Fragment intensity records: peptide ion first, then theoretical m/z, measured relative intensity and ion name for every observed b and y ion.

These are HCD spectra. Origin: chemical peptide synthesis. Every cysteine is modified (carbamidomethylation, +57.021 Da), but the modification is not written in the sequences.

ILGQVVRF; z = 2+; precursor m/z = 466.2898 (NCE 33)
166.086 <500> = y1
227.175 <900> = b2
322.187 <300> = y2
421.256 <500> = y3
520.324 <1000> = y4
648.383 <600> = y5
705.404 <10000> = y6
818.488 <3000> = y7

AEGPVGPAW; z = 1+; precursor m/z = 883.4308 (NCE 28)
205.097 <800> = y1
258.108 <600> = b3
276.134 <1000> = y2
355.161 <400> = b4
373.187 <6899> = y3
430.208 <10000> = y4
454.230 <1300> = b5
511.251 <2600> = b6
529.277 <300> = y5
608.304 <800> = b7
626.330 <3501> = y6
679.341 <3401> = b8
683.351 <6001> = y7
812.394 <200> = y8

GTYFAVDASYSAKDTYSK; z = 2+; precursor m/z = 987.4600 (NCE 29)
147.113 <1538> = y1
234.145 <2307> = y2
322.140 <1538> = b3
469.208 <1538> = b4
498.256 <1538> = y4
540.245 <2307> = b5
613.283 <2307> = y5
639.314 <769> = b6
717.841 <3076> = y13^2
741.378 <2307> = y6
753.360 <3845> = y14^2
812.415 <769> = y7
826.894 <3845> = y15^2
899.447 <2307> = y8
908.425 <1538> = y16^2
1062.510 <3076> = y9
1149.542 <6152> = y10
1220.579 <4614> = y11
1335.606 <10000> = y12
1434.675 <6924> = y13
1476.664 <1538> = b14
1505.712 <3845> = y14
1652.780 <1538> = y15

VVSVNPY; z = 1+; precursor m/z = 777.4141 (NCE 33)
182.081 <200> = y1
199.144 <2900> = b2
279.134 <10000> = y2
286.176 <2900> = b3
385.245 <400> = b4
393.177 <2100> = y3
499.287 <900> = b5

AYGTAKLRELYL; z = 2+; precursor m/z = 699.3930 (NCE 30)
132.102 <700> = y1
235.108 <4800> = b2
292.129 <2600> = b3
295.165 <3701> = y2
393.177 <2100> = b4
431.251 <700> = b8^2
464.214 <900> = b5
467.790 <700> = y7^2
495.772 <2100> = b9^2
503.308 <1500> = y8^2
552.314 <3501> = b10^2
553.832 <2300> = y9^2
582.343 <10000> = y10^2
633.846 <5601> = b11^2
663.874 <5898> = y11^2
693.393 <2900> = y5
705.393 <700> = b7
806.477 <6099> = y6
934.572 <5298> = y7
990.537 <600> = b9
1005.609 <5698> = y8
1103.621 <2300> = b10
1106.657 <1300> = y9
1163.678 <7900> = y10
1266.684 <700> = b11

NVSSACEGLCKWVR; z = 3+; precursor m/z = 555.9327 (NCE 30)
175.119 <600> = y1
214.119 <1600> = b2
274.187 <300> = y2
301.151 <200> = b3
459.753 <400> = y7^2
460.267 <800> = y3
524.274 <300> = y8^2
588.362 <500> = y4
604.289 <1899> = y9^2
639.808 <1801> = y10^2
683.324 <2000> = y11^2
726.840 <10000> = y12^2
748.392 <900> = y5
776.374 <300> = y13^2
861.476 <400> = y6
918.498 <1801> = y7
1047.540 <1000> = y8
1207.571 <600> = y9

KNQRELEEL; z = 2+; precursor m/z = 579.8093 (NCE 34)
132.102 <6761> = y1
261.145 <1127> = y2
328.677 <1127> = b5^2
385.219 <2395> = b6^2
390.187 <423> = y3
449.741 <8590> = b7^2
458.740 <141> = y7^2
514.262 <10000> = b8^2
527.305 <986> = b4
656.347 <1690> = b5
769.432 <1549> = b6
788.415 <845> = y6
898.474 <4085> = b7
916.473 <1972> = y7
1027.517 <1408> = b8
1030.516 <5774> = y8